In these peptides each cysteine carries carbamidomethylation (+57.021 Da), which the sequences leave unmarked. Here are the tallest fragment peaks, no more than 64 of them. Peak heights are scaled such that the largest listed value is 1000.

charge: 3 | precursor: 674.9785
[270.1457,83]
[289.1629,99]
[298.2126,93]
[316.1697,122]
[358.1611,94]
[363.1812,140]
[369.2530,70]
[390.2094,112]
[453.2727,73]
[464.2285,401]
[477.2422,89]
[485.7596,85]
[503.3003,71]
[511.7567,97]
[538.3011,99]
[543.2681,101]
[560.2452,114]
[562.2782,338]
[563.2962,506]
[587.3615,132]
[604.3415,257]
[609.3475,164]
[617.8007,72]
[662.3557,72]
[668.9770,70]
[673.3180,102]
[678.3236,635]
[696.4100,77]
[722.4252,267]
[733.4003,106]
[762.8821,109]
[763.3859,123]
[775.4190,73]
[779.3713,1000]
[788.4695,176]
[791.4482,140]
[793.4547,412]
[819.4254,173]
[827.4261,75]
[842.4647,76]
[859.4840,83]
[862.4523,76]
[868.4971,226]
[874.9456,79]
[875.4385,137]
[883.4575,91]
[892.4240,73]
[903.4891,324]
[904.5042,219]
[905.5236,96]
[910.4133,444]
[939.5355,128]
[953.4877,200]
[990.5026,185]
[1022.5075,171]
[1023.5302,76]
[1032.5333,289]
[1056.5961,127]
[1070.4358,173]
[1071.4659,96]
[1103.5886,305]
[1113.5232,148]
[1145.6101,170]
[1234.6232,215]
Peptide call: STVLHALACCMTDVTGMR (firm)
Share of listed intensity explained: 44%; Backbone bonds with an ion: 11 of 17; Taxon: Myxococcus xanthus; Neutral mass: 2021.914 Da
Ion assignments:
[270.1457,83] <b3-18>
[289.1629,99] <n/a>
[298.2126,93] <n/a>
[316.1697,122] <n/a>
[358.1611,94] <n/a>
[363.1812,140] <y3>
[369.2530,70] <n/a>
[390.2094,112] <n/a>
[453.2727,73] <n/a>
[464.2285,401] <y4>
[477.2422,89] <b9^2>
[485.7596,85] <n/a>
[503.3003,71] <n/a>
[511.7567,97] <n/a>
[538.3011,99] <b5>
[543.2681,101] <n/a>
[560.2452,114] <n/a>
[562.2782,338] <n/a>
[563.2962,506] <y5>
[587.3615,132] <n/a>
[604.3415,257] <n/a>
[609.3475,164] <b6>
[617.8007,72] <n/a>
[662.3557,72] <n/a>
[668.9770,70] <precursor-18^3>
[673.3180,102] <b12^2>
[678.3236,635] <y6>
[696.4100,77] <n/a>
[722.4252,267] <b7>
[733.4003,106] <n/a>
[762.8821,109] <n/a>
[763.3859,123] <n/a>
[775.4190,73] <n/a>
[779.3713,1000] <y7>
[788.4695,176] <n/a>
[791.4482,140] <n/a>
[793.4547,412] <b8>
[819.4254,173] <n/a>
[827.4261,75] <n/a>
[842.4647,76] <n/a>
[859.4840,83] <n/a>
[862.4523,76] <n/a>
[868.4971,226] <n/a>
[874.9456,79] <n/a>
[875.4385,137] <n/a>
[883.4575,91] <n/a>
[892.4240,73] <n/a>
[903.4891,324] <n/a>
[904.5042,219] <n/a>
[905.5236,96] <n/a>
[910.4133,444] <y8>
[939.5355,128] <n/a>
[953.4877,200] <b9>
[990.5026,185] <n/a>
[1022.5075,171] <n/a>
[1023.5302,76] <n/a>
[1032.5333,289] <n/a>
[1056.5961,127] <n/a>
[1070.4358,173] <y9>
[1071.4659,96] <n/a>
[1103.5886,305] <n/a>
[1113.5232,148] <b10>
[1145.6101,170] <n/a>
[1234.6232,215] <n/a>
Likely also present: AMLEDIATLTGGR [z=2] - 289.1629 is y3, 316.1697 is b3, 390.2094 is y4, 604.3415 is y6, 903.4891 is y9, 1032.5333 is y10, 1145.6101 is y11

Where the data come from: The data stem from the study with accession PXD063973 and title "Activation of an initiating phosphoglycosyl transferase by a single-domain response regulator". Source species: Myxococcus xanthus DK 1622. Sample conditions: strain: DK1622 background; material: cells. Cleaved with trypsin. Instrument: Orbitrap Exploris 480; fragmentation: HCD.